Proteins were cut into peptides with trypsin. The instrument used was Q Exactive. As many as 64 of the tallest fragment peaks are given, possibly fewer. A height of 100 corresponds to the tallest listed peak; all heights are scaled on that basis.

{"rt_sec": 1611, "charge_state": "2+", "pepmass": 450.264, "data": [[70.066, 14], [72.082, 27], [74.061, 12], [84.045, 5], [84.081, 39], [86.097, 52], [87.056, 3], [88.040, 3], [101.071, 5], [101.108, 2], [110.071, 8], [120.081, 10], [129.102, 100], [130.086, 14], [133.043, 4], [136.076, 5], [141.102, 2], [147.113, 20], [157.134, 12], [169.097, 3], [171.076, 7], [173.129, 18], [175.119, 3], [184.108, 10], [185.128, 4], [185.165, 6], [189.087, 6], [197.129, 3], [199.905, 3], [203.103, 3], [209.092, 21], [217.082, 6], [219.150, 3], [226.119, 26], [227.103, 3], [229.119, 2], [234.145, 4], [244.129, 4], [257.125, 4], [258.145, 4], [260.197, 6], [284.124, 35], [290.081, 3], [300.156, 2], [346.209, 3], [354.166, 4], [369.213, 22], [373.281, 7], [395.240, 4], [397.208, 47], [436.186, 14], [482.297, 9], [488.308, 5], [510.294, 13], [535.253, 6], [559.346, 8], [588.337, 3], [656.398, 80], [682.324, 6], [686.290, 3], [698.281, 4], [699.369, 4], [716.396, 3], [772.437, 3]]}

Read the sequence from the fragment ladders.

Precursor m/z = 450.264, charge = 2+, neutral mass = 898.513 Da.

Start at 19.018 (water plus a proton) and follow the y series from the C-terminus:
y1 147.113: +128.095 = K
y2 260.197: +113.084 = L/I
y3 373.281: +113.084 = L/I
y4 488.308: +115.027 = D
y5 559.346: +71.038 = A
y6 656.398: +97.052 = P
Intact peptide (MH+) less the final y ion: 243.12 = maybe D + K, or R + S; order not shown

Reading, N- to C-terminus: [gap 243.12]PADLLK (unresolved stretches are given as masses). L is written for L/I.

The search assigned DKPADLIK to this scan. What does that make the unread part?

DK weighs 243.122, for the gap of 243.12.
Calculated mass 898.512 Da; observed 898.513 Da.

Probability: 0.99
Assigned peaks: 70.066 -> immonium P, 84.081 -> immonium K-NH3, 86.097 -> immonium L/I, 88.040 -> a1, 101.108 -> immonium K, 129.102 -> y1-H2O, 130.086 -> y1-NH3, 147.113 -> y1, 226.119 -> b2-H2O, 227.103 -> b2-NH3, 244.129 -> b2, 260.197 -> y2, 284.124 -> int(PAD), 300.156 -> int(ADL), 373.281 -> y3, 397.208 -> int(PADL), 488.308 -> y4, 510.294 -> int(PADLI), 559.346 -> y5, 656.398 -> y6